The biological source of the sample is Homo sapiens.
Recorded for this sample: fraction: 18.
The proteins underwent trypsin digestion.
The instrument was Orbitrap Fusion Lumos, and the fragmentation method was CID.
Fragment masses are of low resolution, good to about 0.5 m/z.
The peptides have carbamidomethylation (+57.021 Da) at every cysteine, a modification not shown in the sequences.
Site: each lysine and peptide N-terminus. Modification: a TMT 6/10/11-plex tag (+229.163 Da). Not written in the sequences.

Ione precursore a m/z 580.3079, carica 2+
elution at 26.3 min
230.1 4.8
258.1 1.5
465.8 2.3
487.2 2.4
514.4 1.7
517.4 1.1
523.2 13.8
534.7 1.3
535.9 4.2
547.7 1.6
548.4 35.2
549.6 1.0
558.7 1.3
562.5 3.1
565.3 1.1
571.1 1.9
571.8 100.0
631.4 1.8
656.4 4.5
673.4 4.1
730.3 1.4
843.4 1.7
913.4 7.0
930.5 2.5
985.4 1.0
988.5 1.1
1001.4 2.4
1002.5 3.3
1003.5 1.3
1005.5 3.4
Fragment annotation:
673.4	y6
487.2	b2 +CP
656.4	y6-NH3
First choice: CPAQEVAR
Confidence: 0.85
Alternative assignments: none
Modified residues: only the fixed ones
Molecular formula: C45[13C]4H83N14[15N]O15S
Mass error: -0.5 ppm
Share of listed intensity explained: 5%
Cleavages seen: 1 of 7
Source protein: Interleukin-6 receptor subunit alpha (IL6R, P08887)
Position in protein: 25-32
Precursor neutral mass: 1158.601 Da